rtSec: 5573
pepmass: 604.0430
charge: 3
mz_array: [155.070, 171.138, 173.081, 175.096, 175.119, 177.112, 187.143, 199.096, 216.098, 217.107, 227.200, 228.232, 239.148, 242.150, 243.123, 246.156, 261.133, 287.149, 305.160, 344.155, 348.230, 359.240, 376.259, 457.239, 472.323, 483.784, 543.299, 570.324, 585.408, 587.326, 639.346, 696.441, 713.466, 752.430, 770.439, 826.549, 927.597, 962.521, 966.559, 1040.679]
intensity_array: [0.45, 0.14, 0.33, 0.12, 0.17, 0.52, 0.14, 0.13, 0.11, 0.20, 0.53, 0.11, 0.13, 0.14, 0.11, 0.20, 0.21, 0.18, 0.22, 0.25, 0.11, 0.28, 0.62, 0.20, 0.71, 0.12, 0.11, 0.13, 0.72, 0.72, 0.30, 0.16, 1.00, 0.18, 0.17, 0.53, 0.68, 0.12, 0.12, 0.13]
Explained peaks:
- 175.119: y1
- 216.098: b2
- 242.150: internal QI
- 246.156: y2
- 344.155: b3
- 359.240: y3
- 457.239: b4
- 472.323: y4
- 570.324: b5
- 585.408: y5
- 639.346: b6-H2O
- 696.441: y6-NH3
- 713.466: y6
- 752.430: b7-H2O
- 770.439: b7
- 826.549: y7
- 927.597: y8
- 966.559: b9-H2O
- 1040.679: y9
Suggested sequence: TNQIISLITLQILLAR [very strong, 99%]
Modifications: none | Precursor error: -0.9 ppm | Share of listed intensity explained: 54% | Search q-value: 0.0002 | Measured neutral mass: 1809.107 Da | Stretches of unproven order: T1-N2, S6-L7

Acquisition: Taxon: Drosophila melanogaster. The sample: material: ovary; extract: streptavidin-enriched biotinylated peptides. The protease here was trypsin. Recorded with HCD fragmentation (instrument: Orbitrap Eclipse).